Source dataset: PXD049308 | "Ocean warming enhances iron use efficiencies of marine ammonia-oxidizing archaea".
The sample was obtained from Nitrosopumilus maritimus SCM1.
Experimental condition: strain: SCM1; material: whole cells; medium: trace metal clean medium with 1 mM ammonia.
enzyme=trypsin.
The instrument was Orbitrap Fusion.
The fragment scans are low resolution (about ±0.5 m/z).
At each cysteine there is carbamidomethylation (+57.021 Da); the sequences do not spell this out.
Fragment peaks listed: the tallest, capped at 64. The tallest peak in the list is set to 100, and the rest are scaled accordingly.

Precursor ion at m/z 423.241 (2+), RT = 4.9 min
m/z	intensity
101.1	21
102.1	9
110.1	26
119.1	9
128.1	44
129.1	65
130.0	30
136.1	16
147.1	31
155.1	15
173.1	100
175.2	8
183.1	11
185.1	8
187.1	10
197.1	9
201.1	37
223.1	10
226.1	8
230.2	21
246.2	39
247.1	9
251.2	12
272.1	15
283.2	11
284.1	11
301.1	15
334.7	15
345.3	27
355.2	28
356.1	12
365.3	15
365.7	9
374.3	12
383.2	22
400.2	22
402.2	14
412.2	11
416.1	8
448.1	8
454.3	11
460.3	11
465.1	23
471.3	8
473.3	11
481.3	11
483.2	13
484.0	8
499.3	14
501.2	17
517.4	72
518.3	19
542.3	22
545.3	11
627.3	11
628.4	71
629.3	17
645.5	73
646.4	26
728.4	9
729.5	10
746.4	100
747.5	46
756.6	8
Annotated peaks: 147.1 y1 +K, 246.2 y2 +V, 345.3 y3 +V, 460.3 y4 +D, 517.4 y5 +G, 645.5 y6 +Q, 746.4 y7 +T, 201.1 b2 +VT, 501.2 b5 +QGD, 129.1 y1-H2O, 499.3 y5-H2O, 728.4 y7-H2O, 183.1 b2-H2O, 173.1 a2, 301.1 a3, 518.3 y5 isotope, 646.4 y6 isotope, 747.5 y7 isotope
Putative IDs:
1. VTQGDVVK, 99%
PTMs: none; Molecular formula: C36H64N10O13; Monoisotopic mass: 844.4654 Da; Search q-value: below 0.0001; Neutral mass: 844.467 Da